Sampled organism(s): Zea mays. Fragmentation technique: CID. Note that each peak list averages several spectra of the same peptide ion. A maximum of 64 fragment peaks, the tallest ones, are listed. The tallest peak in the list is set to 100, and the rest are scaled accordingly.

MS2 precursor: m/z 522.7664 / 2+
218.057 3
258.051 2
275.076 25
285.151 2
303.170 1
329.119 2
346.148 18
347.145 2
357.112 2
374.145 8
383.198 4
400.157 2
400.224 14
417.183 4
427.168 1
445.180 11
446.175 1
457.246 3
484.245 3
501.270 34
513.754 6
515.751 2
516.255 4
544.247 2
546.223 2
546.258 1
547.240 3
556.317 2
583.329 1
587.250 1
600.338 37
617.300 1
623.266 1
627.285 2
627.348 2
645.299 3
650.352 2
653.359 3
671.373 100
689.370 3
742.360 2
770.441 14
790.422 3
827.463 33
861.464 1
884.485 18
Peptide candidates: {"C[Carbamidomethyl]GGVAVTPQR": "99%"}
Mods: carbamidomethylation on C1 | Formula: C42H73N15O14S | Intensity explained: 90% | Residues the ladder does not order: Q9-R10
Labelled peaks: b2 at 218.057 | b3 at 275.076 | internal GGVA at 285.151 | y2 at 303.170 | a4 at 346.148 | a4 isotope at 347.145 | b4 at 374.145 | y3-NH3 at 383.198 | y3 at 400.224 | a5 at 417.183 | b5-H2O at 427.168 | b5 at 445.180 | y4-NH3 at 484.245 | y4 at 501.270 | p-H2O++ at 513.754 | a6 at 516.255 | b6 at 544.247 | y5 at 600.338 | a7 at 617.300 | b7-H2O at 627.285 | b7 at 645.299 | y6-H2O at 653.359 | y6 at 671.373 | y7 at 770.441 | y8 at 827.463 | y9 at 884.485